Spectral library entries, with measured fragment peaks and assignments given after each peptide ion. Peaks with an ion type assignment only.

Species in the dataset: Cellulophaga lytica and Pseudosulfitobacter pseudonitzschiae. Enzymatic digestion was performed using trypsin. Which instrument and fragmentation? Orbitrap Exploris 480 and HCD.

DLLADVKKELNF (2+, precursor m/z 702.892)
120.081	8	Imm-F
157.133	4	internal-LA-CO
166.086	6	y1
185.129	5	internal-LA
201.123	83	a2
228.135	5	internal-LN
229.118	100	b2
263.103	12	y2-NH3
280.129	17	y2
300.155	15	internal-LAD
342.202	47	b3
371.230	4	internal-KEL
413.239	11	b4
439.261	4	y7 2+
496.776	8	y8 2+
499.327	6	internal-KKEL
528.266	12	b5
532.293	27	y9 2+
563.326	4	b10 2+
580.322	5	y10-NH3 2+
588.835	54	y10 2+
611.840	5	b11-NH3 2+
620.352	9	b11 2+
627.336	5	b6
645.378	14	y11 2+
650.351	20	y5
693.886	8	p-H2O 2+
694.380	13	p-NH3 2+
761.420	7	y6-NH3
778.447	27	y6
860.490	5	y7-NH3
877.516	23	y7
975.519	12	y8-NH3
992.540	41	y8
1012.572	14	b9
1045.564	5	y9-H2O
1046.555	19	y9-NH3
1063.579	57	y9
1125.651	17	b10
1159.635	6	y10-NH3
1176.665	20	y10
Confidence: 99%

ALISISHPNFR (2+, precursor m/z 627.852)
110.071	4	Imm-H
120.081	5	Imm-F
157.134	30	a2
173.129	6	internal-IS-CO
175.119	5	y1
185.129	38	b2
201.123	17	internal-IS
298.212	11	b3
335.675	6	y5 2+
367.235	23	b4-H2O
379.190	8	y6 2+
385.246	13	b4
435.732	7	y7 2+
479.249	37	y8 2+
480.318	4	b5-H2O
516.257	6	y4-NH3
526.789	3	y9-H2O 2+
533.283	65	y4
535.791	38	y9 2+
592.336	8	y10 2+
618.846	7	p-H2O 2+
670.342	35	y5
757.375	90	y6
870.459	30	y7
939.482	6	y8-H2O
940.466	8	y8-NH3
957.491	100	y8
1053.557	3	y9-NH3
1070.578	30	y9
Confidence: 99%